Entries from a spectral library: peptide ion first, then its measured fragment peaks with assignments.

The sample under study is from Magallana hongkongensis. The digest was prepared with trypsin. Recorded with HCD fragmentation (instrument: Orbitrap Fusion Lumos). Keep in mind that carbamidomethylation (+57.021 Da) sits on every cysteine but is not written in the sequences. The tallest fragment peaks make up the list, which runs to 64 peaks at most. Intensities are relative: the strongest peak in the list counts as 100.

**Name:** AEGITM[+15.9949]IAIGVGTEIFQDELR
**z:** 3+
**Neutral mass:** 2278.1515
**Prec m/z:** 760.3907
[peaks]
(169.13 5)
(173.09 7) <a2>
(175.12 9) <y1>
(178.05 5)
(178.23 14)
(183.15 10)
(197.13 8) <internal IT-H2O>
(199.18 8)
(201.09 9) <b2>
(210.02 22)
(211.14 6)
(215.14 6) <internal IT>
(226.12 5)
(240.13 5)
(244.13 7)
(249.09 5) <internal TM[+15.9949]>
(255.17 4)
(258.11 14) <b3>
(270.11 10)
(288.20 11) <y2>
(297.16 6)
(343.20 11)
(348.19 4)
(417.25 12) <y3>
(426.20 5)
(433.21 5) <internal TM[+15.9949]IA>
(462.23 5)
(487.25 5)
(532.27 26) <y4>
(546.29 5)
(560.29 8)
(595.30 5) <y10-H2O++>
(603.32 6)
(616.30 20)
(618.30 7)
(619.27 7) <b6>
(625.30 5)
(642.32 6) <y5-H2O>
(643.30 8) <y5-NH3>
(648.30 45)
(660.33 32) <y5>
(716.41 5)
(732.36 11) <b7>
(772.36 4)
(785.39 7) <b8-H2O>
(790.37 4) <y6-NH3>
(803.40 24) <b8>
(807.40 100) <y6>
(860.42 5)
(916.48 15) <b9>
(920.48 50) <y7>
(955.49 4) <b10-H2O>
(973.50 19) <b10>
(1031.52 4) <y8-H2O>
(1049.52 24) <y8>
(1072.57 7) <b11>
(1150.57 10) <y9>
(1189.58 10) <y10-H2O>
(1207.59 28) <y10>
(1231.61 7)
(1295.61 5)
(1345.67 11) <y12-H2O>
(1363.68 7) <y12>
(1458.75 6) <y13-H2O>
//
Match confidence: 99%